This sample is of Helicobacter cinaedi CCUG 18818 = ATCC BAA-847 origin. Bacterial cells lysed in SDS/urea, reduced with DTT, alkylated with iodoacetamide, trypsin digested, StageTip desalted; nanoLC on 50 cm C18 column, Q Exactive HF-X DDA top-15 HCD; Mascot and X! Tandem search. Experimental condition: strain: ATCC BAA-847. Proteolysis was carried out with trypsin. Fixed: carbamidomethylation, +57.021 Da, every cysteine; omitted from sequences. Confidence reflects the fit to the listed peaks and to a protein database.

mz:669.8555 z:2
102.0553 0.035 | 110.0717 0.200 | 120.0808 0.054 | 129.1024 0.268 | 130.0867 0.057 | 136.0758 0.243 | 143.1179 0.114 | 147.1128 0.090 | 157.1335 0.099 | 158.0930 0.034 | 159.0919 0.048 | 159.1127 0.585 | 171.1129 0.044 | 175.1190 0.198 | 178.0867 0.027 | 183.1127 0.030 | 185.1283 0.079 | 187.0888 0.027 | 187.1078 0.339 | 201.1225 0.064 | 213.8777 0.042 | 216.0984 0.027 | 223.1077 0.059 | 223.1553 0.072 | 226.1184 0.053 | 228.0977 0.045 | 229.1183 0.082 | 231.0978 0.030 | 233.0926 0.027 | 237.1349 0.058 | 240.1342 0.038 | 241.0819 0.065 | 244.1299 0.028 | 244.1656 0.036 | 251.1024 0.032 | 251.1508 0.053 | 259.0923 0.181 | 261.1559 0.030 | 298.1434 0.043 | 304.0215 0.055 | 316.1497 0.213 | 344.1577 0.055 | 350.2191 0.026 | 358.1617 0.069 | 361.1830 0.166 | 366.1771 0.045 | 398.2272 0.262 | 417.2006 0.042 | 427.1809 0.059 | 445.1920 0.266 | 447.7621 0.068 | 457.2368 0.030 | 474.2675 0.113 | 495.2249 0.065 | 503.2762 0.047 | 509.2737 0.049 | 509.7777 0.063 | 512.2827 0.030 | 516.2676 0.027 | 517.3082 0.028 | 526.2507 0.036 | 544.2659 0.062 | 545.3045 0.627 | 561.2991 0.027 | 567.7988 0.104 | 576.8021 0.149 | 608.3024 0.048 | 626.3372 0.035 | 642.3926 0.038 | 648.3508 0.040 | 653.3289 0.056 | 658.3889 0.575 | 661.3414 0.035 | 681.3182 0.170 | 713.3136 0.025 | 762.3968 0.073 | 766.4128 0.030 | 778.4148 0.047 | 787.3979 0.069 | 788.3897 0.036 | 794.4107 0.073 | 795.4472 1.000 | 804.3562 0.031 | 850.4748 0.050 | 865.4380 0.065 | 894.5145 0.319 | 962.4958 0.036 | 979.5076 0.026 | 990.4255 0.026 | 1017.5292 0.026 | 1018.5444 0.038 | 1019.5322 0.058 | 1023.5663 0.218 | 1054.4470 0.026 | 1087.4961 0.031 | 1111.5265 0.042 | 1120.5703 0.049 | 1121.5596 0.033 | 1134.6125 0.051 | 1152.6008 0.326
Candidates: {"SVEEVHIAIGER": 0.99}
Modifications: none
Calculated monoisotopic mass: 1337.6939 Da
Mass error: +1.9 ppm
Cleavages seen: 10 of 11
Protein match: Hydrogenase maturation factor HypA (hypA, A0AAI8QHT8)
Organism: Helicobacter cinaedi
Measured neutral mass: 1337.696 Da
Assigned peaks: 102.0553 [Imm-E], 110.0717 [Imm-H], 143.1179 [IG-CO internal], 157.1335 [IA-CO internal], 158.0930 [y1-NH3], 159.1127 [a2], 171.1129 [IG internal], 175.1190 [y1], 185.1283 [IA internal], 187.1078 [b2], 201.1225 [VE-CO internal], 223.1553 [HI-CO internal], 229.1183 [VE internal], 231.0978 [EE-CO internal], 237.1349 [VH internal], 241.0819 [EE-H2O internal], 251.1508 [HI internal], 259.0923 [EE internal], 298.1434 [b3-H2O], 316.1497 [b3], 344.1577 [y3-NH3], 350.2191 [VHI internal], 358.1617 [VEE internal], 361.1830 [y3], 366.1771 [EVH internal], 398.2272 [y7^2], 417.2006 [a4], 427.1809 [b4-H2O], 445.1920 [b4], 447.7621 [y8^2], 457.2368 [y4-NH3], 474.2675 [y4], 503.2762 [y9-H2O^2], 509.2737 [b10-H2O^2], 509.7777 [b10-H2O^2 13C], 512.2827 [y9^2], 516.2676 [a5], 526.2507 [b5-H2O], 544.2659 [b5], 545.3045 [y5], 567.7988 [y10-H2O^2], 576.8021 [y10^2], 626.3372 [y11^2], 653.3289 [a6], 658.3889 [y6], 661.3414 [precursor-NH3^2], 681.3182 [b6], 766.4128 [a7], 778.4148 [y7-NH3], 794.4107 [b7], 795.4472 [y7], 865.4380 [b8], 894.5145 [y8], 1017.5292 [b10-H2O], 1023.5663 [y9], 1152.6008 [y10]